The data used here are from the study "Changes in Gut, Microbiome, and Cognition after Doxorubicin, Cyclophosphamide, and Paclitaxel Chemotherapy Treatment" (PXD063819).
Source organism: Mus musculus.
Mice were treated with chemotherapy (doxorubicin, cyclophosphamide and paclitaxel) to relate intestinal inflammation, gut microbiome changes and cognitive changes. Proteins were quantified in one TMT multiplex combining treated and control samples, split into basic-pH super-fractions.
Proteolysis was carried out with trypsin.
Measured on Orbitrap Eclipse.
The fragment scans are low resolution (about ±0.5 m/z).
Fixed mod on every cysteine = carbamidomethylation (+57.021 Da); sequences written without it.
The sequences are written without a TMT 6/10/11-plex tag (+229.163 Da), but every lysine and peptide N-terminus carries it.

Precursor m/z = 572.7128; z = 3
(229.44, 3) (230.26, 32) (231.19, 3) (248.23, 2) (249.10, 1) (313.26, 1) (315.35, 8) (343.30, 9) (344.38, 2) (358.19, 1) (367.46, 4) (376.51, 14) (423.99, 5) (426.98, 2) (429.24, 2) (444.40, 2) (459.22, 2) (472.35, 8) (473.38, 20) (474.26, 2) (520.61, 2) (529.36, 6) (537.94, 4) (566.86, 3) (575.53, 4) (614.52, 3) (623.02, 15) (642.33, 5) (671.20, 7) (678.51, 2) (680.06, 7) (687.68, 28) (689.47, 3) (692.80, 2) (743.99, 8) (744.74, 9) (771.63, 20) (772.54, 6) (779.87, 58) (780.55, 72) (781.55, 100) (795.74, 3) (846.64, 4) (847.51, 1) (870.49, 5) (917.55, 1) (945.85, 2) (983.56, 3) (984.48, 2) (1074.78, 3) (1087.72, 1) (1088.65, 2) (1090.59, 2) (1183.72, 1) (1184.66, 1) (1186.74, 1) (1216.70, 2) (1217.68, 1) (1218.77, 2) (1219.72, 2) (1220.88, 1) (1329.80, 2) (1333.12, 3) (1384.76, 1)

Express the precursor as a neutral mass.
1715.117 Da, which is the difference m/z − 1.00728 multiplied by 3.

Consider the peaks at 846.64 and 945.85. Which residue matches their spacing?
Peak-to-peak difference 99.21; matches valine (V), residue mass 99.07.

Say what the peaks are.
376.51: y1
367.46: y2++
846.64: y3
423.99: y3++
945.85: y4
473.38: y4++
1074.78: y5
537.94: y5++
623.02: y7++
687.68: y8++
343.30: b1
472.35: b2
529.36: b3
642.33: b4
771.63: b5
870.49: b6
983.56: b7
671.20: b8++
678.51: y8-H2O++
315.35: a1
566.86: parent-H2O+++
772.54: b5 isotope
847.51: y3 isotope
984.48: b7 isotope

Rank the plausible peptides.
IEGLEVLKK (secure, 99%)

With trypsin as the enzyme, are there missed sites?
Missed cleavages: 1; C-terminal to K8.